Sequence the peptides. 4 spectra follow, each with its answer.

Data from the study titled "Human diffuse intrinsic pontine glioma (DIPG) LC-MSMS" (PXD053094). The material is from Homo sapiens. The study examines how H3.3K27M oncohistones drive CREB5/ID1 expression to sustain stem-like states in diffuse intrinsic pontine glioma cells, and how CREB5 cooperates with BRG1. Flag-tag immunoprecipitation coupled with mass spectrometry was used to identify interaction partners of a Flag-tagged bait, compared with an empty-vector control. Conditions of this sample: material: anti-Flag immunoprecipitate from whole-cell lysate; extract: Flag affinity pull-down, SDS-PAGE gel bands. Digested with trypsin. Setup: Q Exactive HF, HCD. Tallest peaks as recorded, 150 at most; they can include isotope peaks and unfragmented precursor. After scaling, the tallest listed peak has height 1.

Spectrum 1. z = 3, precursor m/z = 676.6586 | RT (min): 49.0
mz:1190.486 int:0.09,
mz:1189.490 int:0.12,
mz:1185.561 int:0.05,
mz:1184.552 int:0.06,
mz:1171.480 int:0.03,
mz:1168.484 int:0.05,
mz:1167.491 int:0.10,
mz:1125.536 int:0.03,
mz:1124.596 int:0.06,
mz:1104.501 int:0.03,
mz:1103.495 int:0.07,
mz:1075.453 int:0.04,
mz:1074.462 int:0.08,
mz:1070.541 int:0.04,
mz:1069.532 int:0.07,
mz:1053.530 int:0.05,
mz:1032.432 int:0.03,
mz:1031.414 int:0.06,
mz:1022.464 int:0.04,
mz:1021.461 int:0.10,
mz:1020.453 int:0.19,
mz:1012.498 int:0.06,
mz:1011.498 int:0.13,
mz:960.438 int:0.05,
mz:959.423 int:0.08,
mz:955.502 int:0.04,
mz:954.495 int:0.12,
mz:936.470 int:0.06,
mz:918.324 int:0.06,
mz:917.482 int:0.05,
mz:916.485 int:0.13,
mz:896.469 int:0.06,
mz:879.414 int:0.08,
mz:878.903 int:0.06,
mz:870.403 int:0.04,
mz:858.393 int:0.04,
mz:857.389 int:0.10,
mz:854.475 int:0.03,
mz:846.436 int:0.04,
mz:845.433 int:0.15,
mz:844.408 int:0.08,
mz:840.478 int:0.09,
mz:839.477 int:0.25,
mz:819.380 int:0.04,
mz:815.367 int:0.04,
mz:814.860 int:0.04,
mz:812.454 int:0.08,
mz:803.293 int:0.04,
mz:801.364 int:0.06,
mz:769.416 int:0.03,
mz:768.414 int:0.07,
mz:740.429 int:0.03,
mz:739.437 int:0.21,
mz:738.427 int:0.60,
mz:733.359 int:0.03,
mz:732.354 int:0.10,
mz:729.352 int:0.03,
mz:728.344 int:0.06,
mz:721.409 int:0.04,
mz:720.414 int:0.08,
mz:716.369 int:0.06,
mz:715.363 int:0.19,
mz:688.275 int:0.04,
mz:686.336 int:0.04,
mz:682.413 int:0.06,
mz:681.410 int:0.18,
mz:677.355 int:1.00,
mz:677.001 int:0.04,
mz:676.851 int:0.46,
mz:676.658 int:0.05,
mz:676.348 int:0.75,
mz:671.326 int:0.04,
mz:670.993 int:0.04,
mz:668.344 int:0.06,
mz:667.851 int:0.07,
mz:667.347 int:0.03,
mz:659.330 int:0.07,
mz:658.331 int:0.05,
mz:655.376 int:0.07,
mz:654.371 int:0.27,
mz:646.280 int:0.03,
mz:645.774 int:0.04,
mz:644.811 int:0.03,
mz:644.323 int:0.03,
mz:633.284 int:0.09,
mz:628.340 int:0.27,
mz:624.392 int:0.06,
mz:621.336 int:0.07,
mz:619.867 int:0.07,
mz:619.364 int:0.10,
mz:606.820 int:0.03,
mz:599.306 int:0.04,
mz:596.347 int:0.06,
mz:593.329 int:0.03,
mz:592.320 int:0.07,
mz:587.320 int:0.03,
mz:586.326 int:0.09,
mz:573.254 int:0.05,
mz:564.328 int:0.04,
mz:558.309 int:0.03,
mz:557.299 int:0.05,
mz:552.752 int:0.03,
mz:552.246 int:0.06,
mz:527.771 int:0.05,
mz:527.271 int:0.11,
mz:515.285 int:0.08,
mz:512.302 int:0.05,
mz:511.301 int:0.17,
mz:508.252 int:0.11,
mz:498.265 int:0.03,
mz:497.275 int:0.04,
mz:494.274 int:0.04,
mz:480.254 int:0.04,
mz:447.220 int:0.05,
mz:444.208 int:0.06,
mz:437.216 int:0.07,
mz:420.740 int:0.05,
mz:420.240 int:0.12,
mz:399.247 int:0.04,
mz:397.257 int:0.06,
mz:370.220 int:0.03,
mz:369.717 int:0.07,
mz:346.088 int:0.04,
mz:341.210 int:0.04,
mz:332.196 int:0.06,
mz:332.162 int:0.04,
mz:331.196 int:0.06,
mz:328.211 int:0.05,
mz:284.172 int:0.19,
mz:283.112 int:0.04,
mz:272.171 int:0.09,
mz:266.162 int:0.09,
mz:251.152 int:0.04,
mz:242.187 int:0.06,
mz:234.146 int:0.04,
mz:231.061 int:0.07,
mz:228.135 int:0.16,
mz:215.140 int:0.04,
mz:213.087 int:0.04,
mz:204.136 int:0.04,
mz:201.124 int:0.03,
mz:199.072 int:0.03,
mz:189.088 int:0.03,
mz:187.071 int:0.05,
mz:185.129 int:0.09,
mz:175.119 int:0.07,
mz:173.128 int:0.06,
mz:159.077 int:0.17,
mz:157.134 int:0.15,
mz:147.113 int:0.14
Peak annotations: 147.11 y(1) +K, 284.17 y(2) +H, 397.26 y(3) +L, 511.30 y(4) +N, 624.39 y(5) +I, 681.41 y(6) +G, 341.21 y(6)²⁺, 738.43 y(7) +G, 369.72 y(7)²⁺, 839.48 y(8) +T, 420.24 y(8)²⁺, 954.50 y(9) +D, 1069.53 y(10) +D, 1184.55 y(11) +D, 814.86 y(15)²⁺, 878.90 y(16)²⁺ +K, 159.08 b(2) +SA, 515.29 b(5) +IKD, 586.33 b(6) +A, 715.36 b(7) +E, 844.41 b(8) +E, 959.42 b(9) +D, 1074.46 b(10) +D, 1189.49 b(11) +D, 645.77 b(12)²⁺ +T, 266.16 y(2)-H2O, 494.27 y(4)-NH3, 870.40 y(16)-NH3²⁺, 497.28 b(5)-H2O, 498.27 b(5)-NH3, 1171.48 b(11)-H2O, 676.66 precursor³⁺, 228.14 internal-GGI, 346.09 internal-DDD, 444.21 internal-KDAE, 370.22 y(7)²⁺ 13C, 420.74 y(8)²⁺ 13C, 512.30 y(4) 13C, 646.28 b(12)²⁺ 13C, 682.41 y(6) 13C, 716.37 b(7) 13C, 739.44 y(7) 13C, 815.37 y(15)²⁺ 13C, 840.48 y(8) 13C, 955.50 y(9) 13C, 1070.54 y(10) 13C, 1185.56 y(11) 13C, 1190.49 b(11) 13C
Candidates: {"SAIKDAEEDDDTGGINLHK": 0.99}

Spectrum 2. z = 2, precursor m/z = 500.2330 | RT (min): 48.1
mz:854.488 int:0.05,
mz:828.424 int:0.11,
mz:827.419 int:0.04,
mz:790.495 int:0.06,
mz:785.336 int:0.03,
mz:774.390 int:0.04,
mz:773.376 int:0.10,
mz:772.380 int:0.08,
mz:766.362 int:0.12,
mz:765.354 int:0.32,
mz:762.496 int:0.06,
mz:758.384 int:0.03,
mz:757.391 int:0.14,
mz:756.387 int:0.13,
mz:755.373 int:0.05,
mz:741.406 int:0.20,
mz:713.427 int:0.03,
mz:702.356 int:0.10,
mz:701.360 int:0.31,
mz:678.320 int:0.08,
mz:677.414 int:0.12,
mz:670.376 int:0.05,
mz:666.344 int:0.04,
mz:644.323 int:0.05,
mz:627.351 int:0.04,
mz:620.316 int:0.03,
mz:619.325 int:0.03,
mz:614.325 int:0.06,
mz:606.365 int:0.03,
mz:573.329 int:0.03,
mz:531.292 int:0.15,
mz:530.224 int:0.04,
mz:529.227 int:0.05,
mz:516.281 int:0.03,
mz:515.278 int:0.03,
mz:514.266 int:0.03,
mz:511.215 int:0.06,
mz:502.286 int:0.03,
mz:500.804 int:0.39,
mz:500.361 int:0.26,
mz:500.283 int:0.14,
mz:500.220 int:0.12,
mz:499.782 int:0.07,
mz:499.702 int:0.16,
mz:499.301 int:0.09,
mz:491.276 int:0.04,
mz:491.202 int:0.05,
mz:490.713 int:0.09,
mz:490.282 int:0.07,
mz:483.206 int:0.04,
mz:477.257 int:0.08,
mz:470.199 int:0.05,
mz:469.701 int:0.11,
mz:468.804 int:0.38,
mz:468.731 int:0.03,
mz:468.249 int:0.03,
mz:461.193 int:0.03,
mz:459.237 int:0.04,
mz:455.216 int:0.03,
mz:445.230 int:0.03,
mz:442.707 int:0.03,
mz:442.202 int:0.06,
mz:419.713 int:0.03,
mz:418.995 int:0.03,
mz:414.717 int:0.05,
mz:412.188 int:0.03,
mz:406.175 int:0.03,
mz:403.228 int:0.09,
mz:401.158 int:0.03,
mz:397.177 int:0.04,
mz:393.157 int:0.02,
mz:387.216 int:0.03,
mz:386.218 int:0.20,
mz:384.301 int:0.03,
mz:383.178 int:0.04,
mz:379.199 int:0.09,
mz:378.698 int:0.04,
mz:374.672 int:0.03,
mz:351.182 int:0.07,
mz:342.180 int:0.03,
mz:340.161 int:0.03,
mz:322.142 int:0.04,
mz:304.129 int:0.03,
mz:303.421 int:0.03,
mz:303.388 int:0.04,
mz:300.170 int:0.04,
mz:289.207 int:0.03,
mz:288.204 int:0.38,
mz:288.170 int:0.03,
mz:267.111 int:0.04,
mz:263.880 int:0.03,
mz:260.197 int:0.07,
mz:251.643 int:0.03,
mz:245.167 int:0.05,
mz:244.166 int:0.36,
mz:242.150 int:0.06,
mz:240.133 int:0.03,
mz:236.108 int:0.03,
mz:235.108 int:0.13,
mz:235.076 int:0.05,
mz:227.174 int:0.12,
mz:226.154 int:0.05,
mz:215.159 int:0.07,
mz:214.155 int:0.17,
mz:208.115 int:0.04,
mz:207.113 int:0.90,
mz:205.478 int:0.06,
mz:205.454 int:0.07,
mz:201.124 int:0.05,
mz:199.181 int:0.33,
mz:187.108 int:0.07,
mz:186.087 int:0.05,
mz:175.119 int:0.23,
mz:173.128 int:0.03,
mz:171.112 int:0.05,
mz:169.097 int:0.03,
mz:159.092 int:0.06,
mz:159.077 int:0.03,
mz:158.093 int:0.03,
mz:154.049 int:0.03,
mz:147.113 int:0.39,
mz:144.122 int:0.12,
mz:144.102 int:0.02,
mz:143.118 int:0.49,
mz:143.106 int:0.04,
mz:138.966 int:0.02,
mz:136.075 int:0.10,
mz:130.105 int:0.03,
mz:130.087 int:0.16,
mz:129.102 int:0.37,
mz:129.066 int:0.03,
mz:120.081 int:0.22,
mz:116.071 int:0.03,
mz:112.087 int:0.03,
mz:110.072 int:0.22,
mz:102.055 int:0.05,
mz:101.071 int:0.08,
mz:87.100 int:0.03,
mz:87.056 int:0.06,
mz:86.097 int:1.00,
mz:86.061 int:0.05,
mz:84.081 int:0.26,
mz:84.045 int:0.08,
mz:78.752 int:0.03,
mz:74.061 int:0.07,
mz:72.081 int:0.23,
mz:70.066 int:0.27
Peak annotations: 175.12 y(1) +R, 288.20 y(2) +L, 403.23 y(3) +D, 531.29 y(4) +Q, 678.32 y(5) +M[Oxidation], 765.35 y(6) +S, 383.18 y(6)²⁺, 235.11 b(2) +SF, 322.14 b(3) +S, 158.09 y(1)-NH3, 514.27 y(4)-NH3, 614.33 y(5)-CH4SO, 701.36 y(6)-CH4SO, 351.18 y(6)-CH4SO²⁺, 374.67 y(6)-NH3²⁺, 304.13 b(3)-H2O, 207.11 a(2), 84.05 imm. Q-NH3, 86.10 imm. L/I, 101.07 imm. Q, 112.09 imm. R-NH3, 120.08 imm. F, 87.10 imm. L/I 13C, 208.12 a(2) 13C, 289.21 y(2) 13C, 766.36 y(6) 13C
Candidates: {"SFSM[Oxidation]QDLR": 0.99}

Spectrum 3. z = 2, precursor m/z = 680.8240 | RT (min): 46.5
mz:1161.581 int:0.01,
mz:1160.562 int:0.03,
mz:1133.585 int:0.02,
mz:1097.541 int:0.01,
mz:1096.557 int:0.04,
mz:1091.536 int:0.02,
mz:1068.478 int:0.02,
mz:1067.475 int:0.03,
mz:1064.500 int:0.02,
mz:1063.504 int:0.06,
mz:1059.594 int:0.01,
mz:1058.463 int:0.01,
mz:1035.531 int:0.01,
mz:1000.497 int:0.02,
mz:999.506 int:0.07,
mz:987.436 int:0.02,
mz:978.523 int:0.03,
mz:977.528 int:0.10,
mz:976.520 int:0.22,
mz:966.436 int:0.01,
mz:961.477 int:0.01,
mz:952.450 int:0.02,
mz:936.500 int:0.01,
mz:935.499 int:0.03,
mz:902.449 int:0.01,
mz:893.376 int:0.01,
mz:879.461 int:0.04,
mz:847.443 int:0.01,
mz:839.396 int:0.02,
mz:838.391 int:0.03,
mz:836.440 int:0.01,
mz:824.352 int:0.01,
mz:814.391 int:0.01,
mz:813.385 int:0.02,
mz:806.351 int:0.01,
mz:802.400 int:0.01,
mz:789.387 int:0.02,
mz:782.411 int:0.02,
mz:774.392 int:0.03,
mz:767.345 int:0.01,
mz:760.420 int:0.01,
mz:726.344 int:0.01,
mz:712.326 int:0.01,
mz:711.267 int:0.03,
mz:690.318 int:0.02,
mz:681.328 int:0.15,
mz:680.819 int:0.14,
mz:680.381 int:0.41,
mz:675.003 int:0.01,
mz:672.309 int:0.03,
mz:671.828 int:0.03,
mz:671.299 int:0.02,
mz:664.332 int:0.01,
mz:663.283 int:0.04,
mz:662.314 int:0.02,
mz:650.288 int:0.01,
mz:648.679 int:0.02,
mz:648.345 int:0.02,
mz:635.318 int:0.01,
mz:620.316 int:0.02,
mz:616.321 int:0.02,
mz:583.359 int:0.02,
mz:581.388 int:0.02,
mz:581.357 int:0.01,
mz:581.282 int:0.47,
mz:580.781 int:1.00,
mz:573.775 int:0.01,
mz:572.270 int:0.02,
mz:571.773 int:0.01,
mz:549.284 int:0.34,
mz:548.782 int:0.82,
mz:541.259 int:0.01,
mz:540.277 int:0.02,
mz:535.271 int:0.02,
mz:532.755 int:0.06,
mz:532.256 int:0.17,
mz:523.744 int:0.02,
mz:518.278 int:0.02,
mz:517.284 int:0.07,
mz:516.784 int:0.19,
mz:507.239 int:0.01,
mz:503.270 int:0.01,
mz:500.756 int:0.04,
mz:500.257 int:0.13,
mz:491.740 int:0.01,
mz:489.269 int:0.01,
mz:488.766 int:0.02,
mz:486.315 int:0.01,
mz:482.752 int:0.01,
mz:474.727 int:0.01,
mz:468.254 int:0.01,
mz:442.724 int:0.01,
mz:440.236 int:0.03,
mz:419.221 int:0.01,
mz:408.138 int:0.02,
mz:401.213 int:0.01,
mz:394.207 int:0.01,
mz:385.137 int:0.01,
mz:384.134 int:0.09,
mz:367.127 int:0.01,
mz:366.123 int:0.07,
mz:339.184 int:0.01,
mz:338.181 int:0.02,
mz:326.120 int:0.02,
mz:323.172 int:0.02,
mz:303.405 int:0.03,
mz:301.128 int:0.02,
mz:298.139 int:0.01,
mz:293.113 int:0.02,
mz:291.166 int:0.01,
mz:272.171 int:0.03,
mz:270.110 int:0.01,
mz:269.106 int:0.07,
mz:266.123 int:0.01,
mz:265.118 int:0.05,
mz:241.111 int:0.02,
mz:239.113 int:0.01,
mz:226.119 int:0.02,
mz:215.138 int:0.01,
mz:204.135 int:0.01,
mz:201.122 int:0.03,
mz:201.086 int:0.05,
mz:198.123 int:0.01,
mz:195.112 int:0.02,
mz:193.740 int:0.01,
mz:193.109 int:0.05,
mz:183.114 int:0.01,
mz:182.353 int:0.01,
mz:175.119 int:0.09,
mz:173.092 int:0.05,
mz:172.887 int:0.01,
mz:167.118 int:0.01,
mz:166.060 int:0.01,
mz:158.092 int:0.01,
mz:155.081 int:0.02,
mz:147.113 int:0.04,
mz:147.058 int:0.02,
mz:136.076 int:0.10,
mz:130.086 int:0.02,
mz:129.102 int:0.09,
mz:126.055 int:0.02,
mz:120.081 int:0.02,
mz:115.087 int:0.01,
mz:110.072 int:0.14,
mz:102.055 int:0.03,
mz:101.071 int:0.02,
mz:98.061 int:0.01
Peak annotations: 175.12 y(1) +R, 620.32 y(5), 767.35 y(6) +M[Oxidation], 838.39 y(7) +A, 966.44 y(8) +Q, 1063.50 y(9) +P, 532.26 y(9)²⁺, 1160.56 y(10) +P, 580.78 y(10)²⁺, 201.09 b(2) +AE, 298.14 b(3) +P, 158.09 y(1)-NH3, 774.39 y(7)-CH4SO, 902.45 y(8)-CH4SO, 999.51 y(9)-CH4SO, 500.26 y(9)-CH4SO²⁺, 523.74 y(9)-NH3²⁺, 1096.56 y(10)-CH4SO, 548.78 y(10)-CH4SO²⁺, 572.27 y(10)-NH3²⁺, 173.09 a(2), 672.31 precursor-NH3²⁺, 680.82 precursor²⁺, 323.17 internal-PPQ, 394.21 internal-PPQA, 101.07 imm. Q, 102.06 imm. E, 500.76 y(9)-CH4SO²⁺ 13C, 532.76 y(9)²⁺ 13C, 549.28 y(10)-CH4SO²⁺ 13C, 581.28 y(10)²⁺ 13C, 839.40 y(7) 13C, 1064.50 y(9) 13C
Candidates: {"AEPPQAM[Oxidation]NALM[Oxidation]R": 0.99}

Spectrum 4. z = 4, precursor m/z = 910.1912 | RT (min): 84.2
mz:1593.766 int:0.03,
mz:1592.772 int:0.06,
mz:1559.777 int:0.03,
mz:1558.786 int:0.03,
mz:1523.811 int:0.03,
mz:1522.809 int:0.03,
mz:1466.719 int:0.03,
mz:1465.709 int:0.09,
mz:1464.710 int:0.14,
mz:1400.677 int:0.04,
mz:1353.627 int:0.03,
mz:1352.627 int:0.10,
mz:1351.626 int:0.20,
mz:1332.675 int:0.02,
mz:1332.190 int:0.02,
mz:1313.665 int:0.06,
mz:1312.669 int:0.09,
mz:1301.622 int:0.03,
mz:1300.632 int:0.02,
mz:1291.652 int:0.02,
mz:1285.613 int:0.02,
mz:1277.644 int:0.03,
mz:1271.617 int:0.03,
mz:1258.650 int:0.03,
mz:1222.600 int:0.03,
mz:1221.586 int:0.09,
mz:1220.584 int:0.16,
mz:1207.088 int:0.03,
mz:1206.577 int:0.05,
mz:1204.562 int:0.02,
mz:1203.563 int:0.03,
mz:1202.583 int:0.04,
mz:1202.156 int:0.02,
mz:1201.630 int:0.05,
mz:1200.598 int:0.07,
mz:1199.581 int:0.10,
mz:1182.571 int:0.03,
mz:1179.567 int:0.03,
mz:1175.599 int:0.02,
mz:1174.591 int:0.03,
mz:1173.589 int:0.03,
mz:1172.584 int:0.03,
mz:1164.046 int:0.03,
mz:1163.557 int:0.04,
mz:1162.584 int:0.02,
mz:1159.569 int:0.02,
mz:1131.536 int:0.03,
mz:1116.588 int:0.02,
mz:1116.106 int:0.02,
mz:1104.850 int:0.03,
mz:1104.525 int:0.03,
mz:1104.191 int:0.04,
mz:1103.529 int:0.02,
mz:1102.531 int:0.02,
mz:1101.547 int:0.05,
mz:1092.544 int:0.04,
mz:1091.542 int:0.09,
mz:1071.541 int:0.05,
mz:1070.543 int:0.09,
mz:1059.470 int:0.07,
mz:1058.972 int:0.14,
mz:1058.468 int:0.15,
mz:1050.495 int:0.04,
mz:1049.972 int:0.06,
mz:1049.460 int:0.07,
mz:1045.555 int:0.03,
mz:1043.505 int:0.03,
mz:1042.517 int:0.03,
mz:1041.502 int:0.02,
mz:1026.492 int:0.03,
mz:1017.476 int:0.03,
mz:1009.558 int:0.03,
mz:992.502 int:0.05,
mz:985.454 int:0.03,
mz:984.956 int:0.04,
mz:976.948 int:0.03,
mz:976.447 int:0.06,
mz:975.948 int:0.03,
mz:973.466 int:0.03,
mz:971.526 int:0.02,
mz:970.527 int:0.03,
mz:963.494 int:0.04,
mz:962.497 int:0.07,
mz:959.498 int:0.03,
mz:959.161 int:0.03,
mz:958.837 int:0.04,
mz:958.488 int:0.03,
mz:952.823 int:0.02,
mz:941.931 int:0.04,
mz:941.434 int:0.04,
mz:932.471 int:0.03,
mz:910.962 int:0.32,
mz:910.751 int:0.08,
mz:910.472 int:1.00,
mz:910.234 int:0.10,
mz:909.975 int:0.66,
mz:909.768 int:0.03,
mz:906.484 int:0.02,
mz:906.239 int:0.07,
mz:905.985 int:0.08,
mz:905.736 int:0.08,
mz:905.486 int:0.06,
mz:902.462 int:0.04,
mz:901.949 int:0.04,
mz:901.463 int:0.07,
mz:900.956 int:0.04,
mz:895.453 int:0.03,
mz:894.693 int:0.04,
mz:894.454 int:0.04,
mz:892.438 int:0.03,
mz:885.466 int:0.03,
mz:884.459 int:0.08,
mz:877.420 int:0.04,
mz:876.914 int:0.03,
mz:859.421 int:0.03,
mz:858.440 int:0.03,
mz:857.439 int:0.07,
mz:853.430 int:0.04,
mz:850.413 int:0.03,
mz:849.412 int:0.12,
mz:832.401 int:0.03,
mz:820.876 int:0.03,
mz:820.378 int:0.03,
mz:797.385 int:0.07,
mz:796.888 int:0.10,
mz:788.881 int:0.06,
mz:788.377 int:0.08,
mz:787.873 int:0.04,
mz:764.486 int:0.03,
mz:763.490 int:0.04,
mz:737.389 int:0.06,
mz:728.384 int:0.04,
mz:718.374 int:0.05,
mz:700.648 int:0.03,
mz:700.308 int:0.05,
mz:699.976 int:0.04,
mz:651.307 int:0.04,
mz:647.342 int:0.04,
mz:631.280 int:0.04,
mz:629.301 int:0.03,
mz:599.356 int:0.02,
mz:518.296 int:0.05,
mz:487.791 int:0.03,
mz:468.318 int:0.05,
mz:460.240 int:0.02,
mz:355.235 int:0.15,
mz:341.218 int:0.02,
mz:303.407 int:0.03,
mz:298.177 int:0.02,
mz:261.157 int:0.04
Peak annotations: 737.39 y(6), 884.46 y(7) +F, 1070.54 y(8) +W, 1199.58 y(9) +E, 1312.67 y(10) +L, 1522.81 y(12) +PL, 629.30 y(15)³⁺ +ESM[Oxidation], 820.38 b(14)²⁺, 876.91 b(15)²⁺ +I, 941.43 b(16)²⁺ +E, 984.96 b(17)²⁺ +S, 1058.47 b(18)²⁺ +M[Oxidation], 1163.56 b(20)²⁺ +PL, 1182.57 y(9)-NH3, 975.95 b(17)-H2O²⁺, 976.45 b(17)-NH3²⁺, 1049.46 b(18)-H2O²⁺, 820.88 b(14)²⁺ 13C, 877.42 b(15)²⁺ 13C, 885.47 y(7) 13C, 941.93 b(16)²⁺ 13C, 976.95 b(17)-NH3²⁺ 13C, 985.45 b(17)²⁺ 13C, 1058.97 b(18)²⁺ 13C, 1059.47 b(18)²⁺ 13C2, 1071.54 y(8) 13C, 1313.67 y(10) 13C, 1523.81 y(12) 13C
Candidates: {"SHFTDKETGQEHELIESM[Oxidation]PLLEWFANNYKK": 0.90}